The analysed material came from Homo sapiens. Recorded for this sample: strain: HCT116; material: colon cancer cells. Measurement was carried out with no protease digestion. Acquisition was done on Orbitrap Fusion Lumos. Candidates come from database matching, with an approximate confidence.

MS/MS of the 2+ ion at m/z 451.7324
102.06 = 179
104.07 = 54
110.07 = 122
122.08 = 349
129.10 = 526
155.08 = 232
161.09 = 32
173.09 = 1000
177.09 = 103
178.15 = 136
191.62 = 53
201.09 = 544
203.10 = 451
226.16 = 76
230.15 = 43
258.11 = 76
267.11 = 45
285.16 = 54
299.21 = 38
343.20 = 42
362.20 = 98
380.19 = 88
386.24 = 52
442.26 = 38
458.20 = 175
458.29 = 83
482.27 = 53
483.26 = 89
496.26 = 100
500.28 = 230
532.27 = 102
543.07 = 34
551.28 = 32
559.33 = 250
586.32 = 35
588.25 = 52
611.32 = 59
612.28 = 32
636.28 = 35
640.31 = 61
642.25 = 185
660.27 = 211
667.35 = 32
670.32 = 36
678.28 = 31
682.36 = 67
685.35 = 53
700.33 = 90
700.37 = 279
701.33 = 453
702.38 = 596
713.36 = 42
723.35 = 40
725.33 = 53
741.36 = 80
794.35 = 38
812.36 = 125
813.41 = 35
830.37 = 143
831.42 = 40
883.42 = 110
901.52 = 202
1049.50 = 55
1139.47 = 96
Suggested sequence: AEGIKSNPS, 99%
Chemical formula: C37H63N11O15
Monoisotopic mass: 901.4505 Da
Precursor error: -0.3 ppm
Bonds covered: 6 of 8
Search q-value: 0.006
Protein match: Aryl hydrocarbon receptor (AHR, P35869)
Protein positions: 28-36
Species: Homo sapiens
Order not shown by the fragments: K5-S6, P8-S9
Matched peaks: 203.10 y2+, 532.27 y5+, 702.38 y7+, 831.42 y8+, 201.09 b2+, 258.11 b3+, 586.32 b6+, 700.37 b7+, 685.35 y7-NH3+, 813.41 y8-H2O+, 682.36 b7-H2O+, 173.09 a2+, 299.21 int GIK, 386.24 int GIKS, 102.06 imm(E)